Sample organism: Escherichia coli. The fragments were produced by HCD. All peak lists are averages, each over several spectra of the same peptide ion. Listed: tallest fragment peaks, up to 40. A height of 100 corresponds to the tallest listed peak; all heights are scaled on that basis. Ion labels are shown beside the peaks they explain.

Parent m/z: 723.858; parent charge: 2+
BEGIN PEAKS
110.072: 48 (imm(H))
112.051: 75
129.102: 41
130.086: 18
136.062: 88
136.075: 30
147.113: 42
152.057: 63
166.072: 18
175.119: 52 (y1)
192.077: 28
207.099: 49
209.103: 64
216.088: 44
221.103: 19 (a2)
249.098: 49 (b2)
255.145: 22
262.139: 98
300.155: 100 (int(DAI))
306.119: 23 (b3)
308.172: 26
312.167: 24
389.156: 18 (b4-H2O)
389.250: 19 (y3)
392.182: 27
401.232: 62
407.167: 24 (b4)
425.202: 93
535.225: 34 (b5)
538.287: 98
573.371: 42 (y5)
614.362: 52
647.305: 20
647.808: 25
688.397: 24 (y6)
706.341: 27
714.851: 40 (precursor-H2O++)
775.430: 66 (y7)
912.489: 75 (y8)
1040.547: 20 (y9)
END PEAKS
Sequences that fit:
1) E(-18.01)HGTQHSDAILTR, probability 99%
Molecular formula: C60H95N21O21
Backbone bonds with an ion: 9 of 12
From protein: Gamma-glutamyl phosphate reductase (proA, P07004)
Residues: 335-347
Taxon: Escherichia coli